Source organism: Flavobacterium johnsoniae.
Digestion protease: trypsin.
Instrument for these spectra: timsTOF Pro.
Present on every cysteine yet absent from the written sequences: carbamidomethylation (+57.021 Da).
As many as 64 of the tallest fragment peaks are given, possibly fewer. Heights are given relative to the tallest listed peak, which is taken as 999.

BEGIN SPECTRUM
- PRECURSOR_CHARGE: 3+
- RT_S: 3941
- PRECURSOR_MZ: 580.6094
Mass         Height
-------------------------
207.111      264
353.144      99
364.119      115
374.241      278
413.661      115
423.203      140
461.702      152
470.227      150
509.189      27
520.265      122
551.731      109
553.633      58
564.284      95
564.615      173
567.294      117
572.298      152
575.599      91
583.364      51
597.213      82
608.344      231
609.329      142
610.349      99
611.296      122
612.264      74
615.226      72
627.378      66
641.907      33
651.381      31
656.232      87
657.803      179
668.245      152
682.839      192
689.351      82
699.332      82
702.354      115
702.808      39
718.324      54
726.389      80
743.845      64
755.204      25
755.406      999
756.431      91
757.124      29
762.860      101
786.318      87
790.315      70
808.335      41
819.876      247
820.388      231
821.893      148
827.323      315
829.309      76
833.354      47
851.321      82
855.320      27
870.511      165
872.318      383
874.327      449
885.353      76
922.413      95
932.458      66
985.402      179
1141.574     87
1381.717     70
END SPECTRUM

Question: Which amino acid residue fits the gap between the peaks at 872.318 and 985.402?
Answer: Observed 113.084, residue mass 113.084, matched to leucine or isoleucine (L/I).

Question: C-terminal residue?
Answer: The residue is lysine (K).

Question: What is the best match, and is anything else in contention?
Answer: TDM[+15.9949]NHAGEIFSFNLK (confidence 99%)

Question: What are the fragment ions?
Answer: 374.24: y3, 608.34: y5, 755.41: y6, 819.88: y14++, 364.12: b3, 615.23: b5, 872.32: b8, 985.40: b9, 597.21: b5-H2O, 668.25: b6-H2O

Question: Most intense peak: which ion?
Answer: The signal at m/z 755.406 corresponds to y6, namely the last 6 residues (FSFNLK), charge 1+.